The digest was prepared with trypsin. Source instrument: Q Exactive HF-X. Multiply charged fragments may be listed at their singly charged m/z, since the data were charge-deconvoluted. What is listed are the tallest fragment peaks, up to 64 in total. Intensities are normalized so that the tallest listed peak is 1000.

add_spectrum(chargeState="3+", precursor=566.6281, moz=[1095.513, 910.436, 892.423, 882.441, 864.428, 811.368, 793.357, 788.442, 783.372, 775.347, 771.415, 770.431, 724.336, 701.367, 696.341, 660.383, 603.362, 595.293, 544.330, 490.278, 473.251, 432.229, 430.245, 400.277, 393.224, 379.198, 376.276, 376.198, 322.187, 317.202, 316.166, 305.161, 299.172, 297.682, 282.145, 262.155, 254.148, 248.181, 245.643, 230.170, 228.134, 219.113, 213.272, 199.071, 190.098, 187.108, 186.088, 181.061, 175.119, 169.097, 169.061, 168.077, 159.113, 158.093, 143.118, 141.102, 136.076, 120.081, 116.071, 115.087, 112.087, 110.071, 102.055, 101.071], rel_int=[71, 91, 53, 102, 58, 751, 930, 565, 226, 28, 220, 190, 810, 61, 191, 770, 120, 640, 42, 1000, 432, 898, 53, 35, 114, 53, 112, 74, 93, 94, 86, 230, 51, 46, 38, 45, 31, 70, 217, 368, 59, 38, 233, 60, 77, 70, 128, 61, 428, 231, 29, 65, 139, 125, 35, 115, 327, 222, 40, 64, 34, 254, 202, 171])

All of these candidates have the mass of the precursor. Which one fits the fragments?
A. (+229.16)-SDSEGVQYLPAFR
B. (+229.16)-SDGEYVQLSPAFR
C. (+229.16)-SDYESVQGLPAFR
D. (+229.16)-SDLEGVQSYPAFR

C
Matched b and y fragment ions: 9 for A, 7 for B, 15 for C and 7 for D.

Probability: 0.99
Assigned peaks: Imm-Q = 101.071; Imm-E = 102.055; Imm-R-NH3 = 112.087; Imm-F = 120.081; Imm-Y = 136.076; internal PA-CO = 141.102; y1-NH3 = 158.093; internal SV-CO = 159.113; internal PA = 169.097; y1 = 175.119; internal QG = 186.088; internal SV = 187.108; internal AF = 219.113; internal VQ = 228.134; cleaved tag = 230.170; y4++ = 245.643; internal QGL = 299.172; y2-NH3 = 305.161; internal PAF = 316.166; b1 = 317.202; y2 = 322.187; y3-NH3 = 376.198; y3 = 393.224; b2 = 432.229; y4-NH3 = 473.251; y4 = 490.278; b3 = 595.293; y5 = 603.362; y6 = 660.383; a4 = 696.341; b4 = 724.336; y7-NH3 = 771.415; a5 = 783.372; y7 = 788.442; b5-H2O = 793.357; b5 = 811.368; a6 = 882.441; b6-H2O = 892.423; b6 = 910.436; b8 = 1095.513